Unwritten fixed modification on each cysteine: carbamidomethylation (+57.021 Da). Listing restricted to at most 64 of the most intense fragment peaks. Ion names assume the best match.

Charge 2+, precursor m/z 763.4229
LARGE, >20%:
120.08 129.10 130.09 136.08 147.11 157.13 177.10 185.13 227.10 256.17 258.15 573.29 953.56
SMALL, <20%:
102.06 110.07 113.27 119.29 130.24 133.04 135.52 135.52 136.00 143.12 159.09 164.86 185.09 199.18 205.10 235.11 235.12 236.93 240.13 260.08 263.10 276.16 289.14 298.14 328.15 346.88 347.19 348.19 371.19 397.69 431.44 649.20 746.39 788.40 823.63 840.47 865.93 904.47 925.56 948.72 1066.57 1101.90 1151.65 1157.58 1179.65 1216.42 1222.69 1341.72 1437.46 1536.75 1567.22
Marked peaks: 102.06 [immonium E], 129.10 [y1-H2O], 130.09 [y1-NH3], 147.11 [y1], 157.13 [a2], 159.09 [immonium W], 185.13 [b2], 256.17 [b3], 258.15 [y2-H2O], 276.16 [y2], 298.14 [int(PEA)], 347.19 [y3], 573.29 [y5], 840.47 [b7], 925.56 [a8], 953.56 [b8], 1151.65 [a10], 1157.58 [y9], 1179.65 [b10], 1341.72 [y11]
Top candidate: IAALWRELPEAEK [0.99]
Modifications: none | Molecular formula: C70H112N18O20 | Mass error: +0.8 ppm | Intensity explained: 53% | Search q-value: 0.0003 | Protein: Transcription factor A, mitochondrial (Tfam, P40630) | Taxon: Mus musculus | Precursor neutral mass: 1524.831 Da

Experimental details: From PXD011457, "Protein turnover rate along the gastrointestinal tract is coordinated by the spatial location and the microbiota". Taxon: Mus musculus. Experimental condition: fraction: SAX fraction pH 3. Proteins were digested with trypsin. Method used for fragmentation: HCD.